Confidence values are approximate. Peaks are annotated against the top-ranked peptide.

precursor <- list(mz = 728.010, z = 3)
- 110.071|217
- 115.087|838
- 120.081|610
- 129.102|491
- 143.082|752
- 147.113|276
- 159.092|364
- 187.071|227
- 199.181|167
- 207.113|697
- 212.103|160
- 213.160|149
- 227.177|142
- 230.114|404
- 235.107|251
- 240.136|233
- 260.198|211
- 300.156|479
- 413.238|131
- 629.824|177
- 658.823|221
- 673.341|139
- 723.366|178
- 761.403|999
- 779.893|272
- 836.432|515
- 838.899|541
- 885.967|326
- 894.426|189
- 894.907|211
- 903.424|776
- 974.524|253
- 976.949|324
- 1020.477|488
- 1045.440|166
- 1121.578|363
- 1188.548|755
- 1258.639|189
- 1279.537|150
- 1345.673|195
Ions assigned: 147.11 is y1 +K, 260.20 is y2 +L, 761.40 is y6, 974.52 is y8 +NV, 1121.58 is y9 +F, 1258.64 is y10 +H, 629.82 is y10++, 1345.67 is y11 +S, 673.34 is y11++, 838.90 is y14++ +CEV, 903.42 is y15++ +E, 976.95 is y16++ +F, 1020.48 is y17++ +S, 143.08 is b2 +AA, 230.11 is b3 +S, 129.10 is y1-H2O, 894.43 is y15-H2O++, 894.91 is y15-NH3++, 212.10 is b3-H2O, 115.09 is a2, 207.11 is int. SF-CO, 235.11 is int. SF, 110.07 is immonium H, 120.08 is immonium F, 159.09 is immonium W
Peptide: AASFECEVSHFNVPSMWLK [secure]
Chemical formula: C99H144N24O28S2; Share of listed intensity explained: 71%; Bond coverage: 11 of 18; Source protein: Titin (Ttn, A2ASS6); Taxon: Mus musculus; Measured neutral mass: 2181.008 Da; Residues whose order the peaks leave open: C6-V8, N12-V13, P14-W17

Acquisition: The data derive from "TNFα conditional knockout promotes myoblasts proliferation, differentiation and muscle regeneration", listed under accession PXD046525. Material from Mus musculus was analysed. Sample conditions: material: primary myoblasts; genotype: floxed control (Tnf flox); time: 2 days differentiation; extract: nuclear protein fraction. Digestion: trypsin. These are HCD spectra acquired on Orbitrap Exploris 480.